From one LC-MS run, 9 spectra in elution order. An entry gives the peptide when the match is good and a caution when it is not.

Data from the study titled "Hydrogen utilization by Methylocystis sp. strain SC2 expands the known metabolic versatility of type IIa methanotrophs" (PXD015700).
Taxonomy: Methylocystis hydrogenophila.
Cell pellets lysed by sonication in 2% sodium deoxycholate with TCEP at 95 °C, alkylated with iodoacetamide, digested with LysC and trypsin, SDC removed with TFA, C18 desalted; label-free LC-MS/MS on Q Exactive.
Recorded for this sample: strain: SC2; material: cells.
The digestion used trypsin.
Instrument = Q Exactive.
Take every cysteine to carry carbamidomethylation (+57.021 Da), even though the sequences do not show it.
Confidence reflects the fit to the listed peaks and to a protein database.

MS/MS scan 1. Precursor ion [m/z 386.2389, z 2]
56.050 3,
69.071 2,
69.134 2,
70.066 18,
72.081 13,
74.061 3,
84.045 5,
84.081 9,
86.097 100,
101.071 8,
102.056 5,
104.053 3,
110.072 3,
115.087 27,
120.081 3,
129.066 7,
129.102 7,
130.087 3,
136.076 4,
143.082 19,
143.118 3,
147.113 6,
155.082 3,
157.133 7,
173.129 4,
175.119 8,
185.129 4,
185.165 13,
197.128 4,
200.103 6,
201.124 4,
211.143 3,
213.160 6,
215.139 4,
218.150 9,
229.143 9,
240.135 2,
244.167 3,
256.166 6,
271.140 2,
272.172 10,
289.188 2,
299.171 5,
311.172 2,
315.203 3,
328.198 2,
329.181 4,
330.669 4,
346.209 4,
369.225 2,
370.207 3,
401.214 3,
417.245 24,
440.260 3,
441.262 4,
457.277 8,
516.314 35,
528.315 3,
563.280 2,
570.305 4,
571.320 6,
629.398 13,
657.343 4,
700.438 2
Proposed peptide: AAIDIIR (prob. 35%) / something unlisted (prob. 65%)
Precursor neutral mass: 770.463 Da
Interpreted peaks: [(86.097, "imm(L/I)"), (516.314, "y4"), (115.087, "a2"), (143.082, "b2"), (629.398, "y5"), (175.119, "y1"), (157.133, "int. AI-CO"), (256.166, "b3"), (185.129, "int. AI"), (315.203, "y5^2"), (700.438, "y6")]
Likely interfering peptide: AGAGLEPR (2+), giving b2 129.066, b3 200.103, y2 272.172, b5 370.207, y3 401.214, y5 571.320

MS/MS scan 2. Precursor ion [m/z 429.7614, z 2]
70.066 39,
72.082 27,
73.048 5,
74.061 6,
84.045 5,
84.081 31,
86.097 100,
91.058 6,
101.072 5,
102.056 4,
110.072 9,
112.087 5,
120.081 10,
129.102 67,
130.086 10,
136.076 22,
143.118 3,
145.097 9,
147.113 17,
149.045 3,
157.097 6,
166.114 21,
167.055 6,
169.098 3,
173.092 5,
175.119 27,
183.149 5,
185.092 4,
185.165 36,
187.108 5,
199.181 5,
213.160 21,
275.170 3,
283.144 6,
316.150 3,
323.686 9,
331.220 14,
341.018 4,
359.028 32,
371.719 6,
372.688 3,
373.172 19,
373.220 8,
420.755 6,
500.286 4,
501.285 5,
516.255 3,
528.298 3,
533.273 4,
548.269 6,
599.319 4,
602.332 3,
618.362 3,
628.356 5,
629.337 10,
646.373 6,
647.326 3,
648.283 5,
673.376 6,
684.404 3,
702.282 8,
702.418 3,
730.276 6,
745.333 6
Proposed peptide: LVLSDRR (prob. 75%) / something unlisted (prob. 25%)
Precursor neutral mass: 857.508 Da
Interpreted peaks: [(86.097, "imm(L/I)"), (185.165, "a2"), (175.119, "y1"), (72.082, "imm(V)"), (213.160, "b2"), (331.220, "y2"), (629.337, "y5-NH3"), (323.686, "y5^2"), (373.220, "y6^2"), (420.755, "p-H2O^2"), (112.087, "imm(R-NH3)"), (628.356, "y5-H2O"), (316.150, "int. LSD"), (516.255, "y4-NH3"), (684.404, "b6"), (528.298, "b5")]

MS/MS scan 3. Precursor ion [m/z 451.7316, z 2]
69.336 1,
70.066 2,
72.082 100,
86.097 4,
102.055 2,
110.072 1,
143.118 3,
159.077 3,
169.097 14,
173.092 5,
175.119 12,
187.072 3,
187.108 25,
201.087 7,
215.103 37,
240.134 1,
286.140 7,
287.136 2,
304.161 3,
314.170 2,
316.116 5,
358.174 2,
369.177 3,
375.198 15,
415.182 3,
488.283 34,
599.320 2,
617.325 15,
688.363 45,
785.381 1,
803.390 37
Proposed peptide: VDAEALER (prob. 70%) / VADEALER (prob. 5%) / something unlisted (prob. 25%)
The order of two neighbouring residues is in doubt.
Precursor neutral mass: 901.449 Da
Interpreted peaks, taking the likeliest candidate: [(72.082, "imm(V)"), (688.363, "y6"), (215.103, "b2"), (803.390, "y7"), (488.283, "y4"), (187.108, "a2"), (617.325, "y5"), (175.119, "y1"), (286.140, "b3"), (201.087, "int. AE"), (316.116, "int. DAE"), (173.092, "int. AE-CO"), (86.097, "imm(L/I)"), (187.072, "int. DA"), (159.077, "int. DA-CO"), (304.161, "y2"), (415.182, "b4"), (314.170, "int. EAL"), (599.320, "y5-H2O"), (287.136, "y2-NH3"), (102.055, "imm(E)"), (785.381, "y7-H2O")]

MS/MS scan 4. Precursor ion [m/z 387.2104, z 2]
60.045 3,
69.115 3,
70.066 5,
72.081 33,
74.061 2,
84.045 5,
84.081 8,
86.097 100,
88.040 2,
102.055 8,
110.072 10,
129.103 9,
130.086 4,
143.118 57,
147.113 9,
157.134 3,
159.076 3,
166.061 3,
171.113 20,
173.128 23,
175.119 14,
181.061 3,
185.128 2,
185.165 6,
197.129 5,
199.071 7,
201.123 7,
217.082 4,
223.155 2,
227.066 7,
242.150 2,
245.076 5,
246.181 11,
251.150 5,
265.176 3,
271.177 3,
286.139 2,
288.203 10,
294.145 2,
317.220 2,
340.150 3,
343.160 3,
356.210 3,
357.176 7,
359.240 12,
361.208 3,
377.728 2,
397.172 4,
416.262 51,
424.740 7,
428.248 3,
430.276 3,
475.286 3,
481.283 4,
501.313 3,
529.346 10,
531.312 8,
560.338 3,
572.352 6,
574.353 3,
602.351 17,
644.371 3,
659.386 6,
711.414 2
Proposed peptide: EDLGALR (prob. 98%)
Elemental formula: C32H56N10O12; Cleavages seen: 6 of 6; Precursor neutral mass: 772.406 Da
Interpreted peaks: [(86.097, "imm(L/I)"), (143.118, "int. LG-CO"), (416.262, "y4"), (171.113, "int. LG"), (175.119, "y1"), (359.240, "y3"), (529.346, "y5"), (288.203, "y2"), (102.055, "a1"), (357.176, "int. DLGA"), (227.066, "b2-H2O"), (245.076, "b2"), (84.045, "imm(E-H2O)"), (397.172, "b4-H2O"), (217.082, "a2"), (271.177, "y2-NH3"), (265.176, "y5^2"), (644.371, "y6"), (340.150, "b3-H2O"), (157.134, "int. AL-CO"), (286.139, "int. DLG"), (242.150, "int. LGA"), (185.128, "int. AL"), (88.040, "imm(D)")]

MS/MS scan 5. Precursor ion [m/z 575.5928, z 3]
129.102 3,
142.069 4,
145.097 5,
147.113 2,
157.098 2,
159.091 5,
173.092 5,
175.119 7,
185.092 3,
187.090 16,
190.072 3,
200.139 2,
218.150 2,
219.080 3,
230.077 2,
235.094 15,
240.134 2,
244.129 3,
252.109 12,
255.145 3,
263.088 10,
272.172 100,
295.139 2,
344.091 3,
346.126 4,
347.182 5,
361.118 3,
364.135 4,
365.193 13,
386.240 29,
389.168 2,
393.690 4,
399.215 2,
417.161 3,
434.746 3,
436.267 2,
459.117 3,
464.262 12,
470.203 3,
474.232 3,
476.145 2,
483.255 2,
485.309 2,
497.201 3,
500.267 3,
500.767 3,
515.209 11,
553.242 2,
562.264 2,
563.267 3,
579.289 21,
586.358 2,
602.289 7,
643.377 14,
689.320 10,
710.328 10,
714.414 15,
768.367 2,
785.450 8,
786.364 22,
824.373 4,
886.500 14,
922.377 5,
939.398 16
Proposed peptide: HNIVDMNDPSQSDPR (prob. 99%)
Elemental formula: C69H109N23O27S; Cleavages seen: 12 of 14; Precursor neutral mass: 1723.757 Da
Interpreted peaks: [(272.172, "y2"), (579.289, "b5"), (939.398, "b8"), (365.193, "b3"), (464.262, "b4"), (252.109, "b2"), (515.209, "int. PSQSD"), (710.328, "b6"), (689.320, "y6"), (175.119, "y1"), (602.289, "y5"), (922.377, "b8-NH3"), (347.182, "b3-H2O"), (824.373, "b7"), (393.690, "y7^2"), (474.232, "y4"), (255.145, "y2-NH3"), (185.092, "int. PS"), (470.203, "b8^2"), (361.118, "int. DMN"), (230.077, "int. ND"), (157.098, "int. PS-CO"), (476.145, "int. DMND"), (768.367, "y7-H2O"), (436.267, "a4"), (553.242, "b10-H2O^2"), (562.264, "b5-NH3")]

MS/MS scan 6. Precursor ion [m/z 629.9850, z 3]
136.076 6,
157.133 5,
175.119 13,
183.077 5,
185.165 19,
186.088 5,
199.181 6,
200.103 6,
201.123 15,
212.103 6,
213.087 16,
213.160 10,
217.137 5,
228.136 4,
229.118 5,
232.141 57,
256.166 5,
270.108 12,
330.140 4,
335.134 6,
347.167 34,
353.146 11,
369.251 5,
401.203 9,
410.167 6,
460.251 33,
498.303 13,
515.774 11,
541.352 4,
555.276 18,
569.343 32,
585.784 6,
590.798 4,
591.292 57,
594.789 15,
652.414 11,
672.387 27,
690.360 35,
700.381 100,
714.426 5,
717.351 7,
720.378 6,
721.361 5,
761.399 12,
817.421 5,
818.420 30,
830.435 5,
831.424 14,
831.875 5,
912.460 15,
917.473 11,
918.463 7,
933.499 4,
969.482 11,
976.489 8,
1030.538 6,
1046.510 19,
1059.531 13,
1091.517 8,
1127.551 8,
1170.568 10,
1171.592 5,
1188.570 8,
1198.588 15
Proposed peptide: unidentified
Precursor neutral mass: 1886.933 Da

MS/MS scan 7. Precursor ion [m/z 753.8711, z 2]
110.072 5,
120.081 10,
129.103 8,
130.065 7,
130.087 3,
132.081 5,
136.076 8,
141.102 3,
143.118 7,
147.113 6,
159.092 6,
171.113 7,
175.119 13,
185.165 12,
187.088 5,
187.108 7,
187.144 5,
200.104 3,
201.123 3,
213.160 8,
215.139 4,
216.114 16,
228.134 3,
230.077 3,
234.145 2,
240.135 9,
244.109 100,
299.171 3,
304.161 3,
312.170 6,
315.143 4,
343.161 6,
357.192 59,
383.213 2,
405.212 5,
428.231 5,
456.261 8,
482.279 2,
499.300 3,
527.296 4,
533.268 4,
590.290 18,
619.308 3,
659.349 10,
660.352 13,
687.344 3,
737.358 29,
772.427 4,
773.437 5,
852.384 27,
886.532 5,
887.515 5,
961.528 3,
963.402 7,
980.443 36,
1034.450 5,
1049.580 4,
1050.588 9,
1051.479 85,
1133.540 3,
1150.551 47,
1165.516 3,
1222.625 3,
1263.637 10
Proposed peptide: unidentified
Precursor neutral mass: 1505.728 Da

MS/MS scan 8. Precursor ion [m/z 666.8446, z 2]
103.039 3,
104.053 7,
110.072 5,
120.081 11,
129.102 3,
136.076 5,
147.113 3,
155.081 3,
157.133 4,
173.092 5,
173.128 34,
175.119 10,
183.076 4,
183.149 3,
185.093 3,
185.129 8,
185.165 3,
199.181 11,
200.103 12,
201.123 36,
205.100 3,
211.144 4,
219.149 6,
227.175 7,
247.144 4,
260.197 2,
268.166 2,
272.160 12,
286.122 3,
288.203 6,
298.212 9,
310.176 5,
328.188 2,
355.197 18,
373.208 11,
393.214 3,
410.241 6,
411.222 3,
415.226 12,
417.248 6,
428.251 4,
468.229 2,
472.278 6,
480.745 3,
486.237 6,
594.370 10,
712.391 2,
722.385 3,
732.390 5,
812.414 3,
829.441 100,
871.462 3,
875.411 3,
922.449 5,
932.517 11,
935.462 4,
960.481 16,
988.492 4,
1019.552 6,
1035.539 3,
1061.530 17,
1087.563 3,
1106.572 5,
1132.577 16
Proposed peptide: SLATMPSLDELR (prob. 99%)
Elemental formula: C56H97N15O20S; Cleavages seen: 8 of 11; Precursor neutral mass: 1331.675 Da
Interpreted peaks: [(829.441, "y7"), (201.123, "b2"), (173.128, "a2"), (355.197, "b4-H2O"), (1061.530, "y9"), (960.481, "y8"), (1132.577, "y10"), (415.226, "y7^2"), (272.160, "b3"), (373.208, "b4"), (175.119, "y1"), (185.129, "int. LA"), (104.053, "imm(M)"), (417.248, "y3"), (486.237, "b5-H2O"), (288.203, "y2"), (732.390, "y6"), (173.092, "int. AT"), (157.133, "int. LA-CO"), (480.745, "y8^2"), (812.414, "y7-NH3"), (185.093, "int. PS"), (155.081, "int. AT-H2O")]
Likely interfering peptide: LIALSEAYPDLK (2+), giving y1 147.113, b2 227.175, y2 260.197, b3 298.212, y4 472.278, y8 922.449, y9 1035.539, y10 1106.572

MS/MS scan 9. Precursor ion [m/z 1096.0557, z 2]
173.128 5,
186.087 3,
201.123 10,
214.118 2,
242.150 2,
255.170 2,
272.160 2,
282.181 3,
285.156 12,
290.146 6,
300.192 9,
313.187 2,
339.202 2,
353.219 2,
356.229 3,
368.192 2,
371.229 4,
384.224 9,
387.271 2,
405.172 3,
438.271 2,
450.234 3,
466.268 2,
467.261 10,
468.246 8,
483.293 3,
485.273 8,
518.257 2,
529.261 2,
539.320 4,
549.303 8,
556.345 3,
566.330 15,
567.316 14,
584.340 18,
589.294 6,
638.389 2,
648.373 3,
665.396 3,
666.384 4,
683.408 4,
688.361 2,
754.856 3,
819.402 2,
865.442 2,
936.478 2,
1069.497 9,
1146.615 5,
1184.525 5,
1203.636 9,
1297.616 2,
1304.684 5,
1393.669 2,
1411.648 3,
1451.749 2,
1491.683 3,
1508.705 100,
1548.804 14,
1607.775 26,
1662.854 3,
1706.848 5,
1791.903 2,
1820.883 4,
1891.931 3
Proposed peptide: SALQENPFTGPLAAEYDVLR (prob. 45%) / SALQENPFTGPIAAEYDVLR (prob. 45%)
Mass alone cannot separate the I and L versions.
Precursor neutral mass: 2190.097 Da
Interpreted peaks, taking the likeliest candidate: [(1548.804, "y14"), (1203.636, "y11"), (485.273, "y4-NH3"), (1146.615, "y10"), (1304.684, "y12"), (1662.854, "y15"), (865.442, "y7"), (272.160, "b3"), (529.261, "b5"), (936.478, "y8"), (1791.903, "y16"), (1451.749, "y13"), (387.271, "y3")]